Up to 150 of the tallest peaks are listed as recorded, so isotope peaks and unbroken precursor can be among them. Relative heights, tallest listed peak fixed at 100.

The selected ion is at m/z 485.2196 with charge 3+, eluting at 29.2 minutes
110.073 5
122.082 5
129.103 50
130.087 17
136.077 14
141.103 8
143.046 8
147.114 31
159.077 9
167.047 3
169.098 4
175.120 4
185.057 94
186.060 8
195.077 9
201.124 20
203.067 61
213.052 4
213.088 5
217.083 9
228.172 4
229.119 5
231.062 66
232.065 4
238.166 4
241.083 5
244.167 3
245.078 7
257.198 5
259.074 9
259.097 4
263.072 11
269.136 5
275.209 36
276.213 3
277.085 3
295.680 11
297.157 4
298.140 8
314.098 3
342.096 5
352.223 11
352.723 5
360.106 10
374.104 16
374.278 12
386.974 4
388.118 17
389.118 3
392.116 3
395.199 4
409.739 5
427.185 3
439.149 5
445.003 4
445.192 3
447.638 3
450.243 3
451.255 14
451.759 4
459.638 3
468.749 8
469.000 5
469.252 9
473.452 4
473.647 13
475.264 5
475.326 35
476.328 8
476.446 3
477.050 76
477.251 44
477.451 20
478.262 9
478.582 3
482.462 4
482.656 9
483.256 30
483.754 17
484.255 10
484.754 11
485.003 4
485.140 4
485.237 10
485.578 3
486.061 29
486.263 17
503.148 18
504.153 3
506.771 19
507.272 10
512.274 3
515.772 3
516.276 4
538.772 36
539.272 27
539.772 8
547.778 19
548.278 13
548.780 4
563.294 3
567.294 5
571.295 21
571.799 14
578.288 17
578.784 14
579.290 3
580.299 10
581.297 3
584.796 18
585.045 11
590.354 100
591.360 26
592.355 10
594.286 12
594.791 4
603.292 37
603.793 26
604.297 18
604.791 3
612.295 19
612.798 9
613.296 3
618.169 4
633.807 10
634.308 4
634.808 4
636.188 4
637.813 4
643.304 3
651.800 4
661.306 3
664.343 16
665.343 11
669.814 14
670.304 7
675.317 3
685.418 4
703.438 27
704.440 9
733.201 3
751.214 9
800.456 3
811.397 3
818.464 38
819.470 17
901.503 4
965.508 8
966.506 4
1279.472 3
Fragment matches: [(129.103, "y1-H2O"), (130.087, "y1-NH3"), (147.114, "y1"), (201.124, "int(TV)"), (203.067, "a2"), (213.052, "b2-H2O"), (217.083, "int(DT)"), (228.172, "int(VK)"), (229.119, "int(DI)"), (231.062, "b2"), (232.065, "b2 iso1"), (238.166, "y4++"), (245.078, "int(DE)"), (257.198, "y2-H2O"), (259.074, "int(EM[Oxidation]-H2O)"), (263.072, "int(M[Oxidation]D)"), (275.209, "y2"), (276.213, "y2 iso1"), (277.085, "int(EM[Oxidation])"), (295.680, "y5++"), (342.096, "b3-H2O"), (352.223, "y6++"), (352.723, "y6++ iso1"), (360.106, "b3"), (374.104, "int(EM[Oxidation]D-H2O)"), (374.278, "y3"), (392.116, "int(EM[Oxidation]D)"), (409.739, "y7++"), (445.192, "int(DIDT)"), (451.255, "y8-CH4SO++"), (451.759, "y8-CH4SO++ iso1"), (475.326, "y4"), (476.328, "y4 iso1"), (483.256, "y8++"), (483.754, "y8++ iso1"), (484.255, "y8++ iso2"), (484.754, "y8++ iso3"), (538.772, "y9-H2O++"), (539.272, "y9-H2O++ iso1"), (539.772, "y9-H2O++ iso2"), (547.778, "y9++"), (548.278, "y9++ iso1"), (548.780, "y9++ iso2"), (580.299, "y10-CH4SO++"), (590.354, "y5"), (591.360, "y5 iso1"), (603.292, "y10-H2O++"), (603.793, "y10-H2O++ iso1"), (604.297, "y10-H2O++ iso2"), (612.295, "y10++"), (612.798, "y10++ iso1"), (613.296, "y10++ iso2"), (618.169, "b5-H2O"), (636.188, "b5"), (637.813, "y11-CH4SO++"), (661.306, "y11-NH3++"), (669.814, "y11++"), (703.438, "y6"), (704.440, "y6 iso1"), (733.201, "b6-H2O"), (751.214, "b6"), (800.456, "y7-H2O"), (818.464, "y7"), (819.470, "y7 iso1"), (901.503, "y8-CH4SO"), (965.508, "y8"), (966.506, "y8 iso1")]
Sequence: DDEEM[Oxidation]DIDTVKK
Confidence: firm
Also possible: none in contention
Mods: oxidation on M5
Precursor error: +5.5 ppm
Cleavages seen: 11 of 11
Neutral mass: 1452.637 Da
Residues the ladder does not order: none

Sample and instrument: The sample analysed here came from Homo sapiens. For digestion, trypsin was used. Frag. method: HCD.